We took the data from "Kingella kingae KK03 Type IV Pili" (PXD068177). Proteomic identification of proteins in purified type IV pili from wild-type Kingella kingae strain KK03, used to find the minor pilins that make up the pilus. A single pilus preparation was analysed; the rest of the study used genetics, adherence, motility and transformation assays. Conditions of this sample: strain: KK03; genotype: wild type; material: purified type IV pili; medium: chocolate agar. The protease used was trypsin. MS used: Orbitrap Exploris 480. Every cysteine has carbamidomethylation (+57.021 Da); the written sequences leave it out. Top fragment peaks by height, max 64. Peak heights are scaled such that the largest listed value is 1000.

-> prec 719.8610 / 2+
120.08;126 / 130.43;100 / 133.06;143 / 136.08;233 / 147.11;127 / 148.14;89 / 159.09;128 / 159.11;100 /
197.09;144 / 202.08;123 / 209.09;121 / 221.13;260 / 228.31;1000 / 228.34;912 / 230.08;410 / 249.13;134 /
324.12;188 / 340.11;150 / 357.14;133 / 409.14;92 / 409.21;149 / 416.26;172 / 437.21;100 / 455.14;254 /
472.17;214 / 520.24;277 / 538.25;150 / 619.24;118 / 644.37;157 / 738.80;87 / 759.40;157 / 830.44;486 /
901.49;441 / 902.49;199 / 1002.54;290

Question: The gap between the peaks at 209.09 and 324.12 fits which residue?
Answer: Difference 115.03, in line with aspartate (D) (residue mass 115.03).

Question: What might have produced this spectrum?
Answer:
1. (pyro)-QPDLTAADLDAAVR: 99%

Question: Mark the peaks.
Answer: b2 (209.09) | b3 (324.12) | a4 (409.21) | y4 (416.26) | b4 (437.21) | b5-H2O (520.24) | b5 (538.25) | y6 (644.37) | y7 (759.40) | y8 (830.44) | y10 (1002.54)

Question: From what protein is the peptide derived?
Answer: Large ribosomal subunit protein uL11 (rplK, A0AAX2J204), residues 114 to 127.

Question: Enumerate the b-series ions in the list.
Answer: b2, b3, b4 and b5.

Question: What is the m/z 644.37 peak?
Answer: The ion at m/z 644.37 is y6, corresponding to the last 6 residues (LDAAVR), charge 1+.

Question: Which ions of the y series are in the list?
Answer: y4, y6, y7, y8 and y10.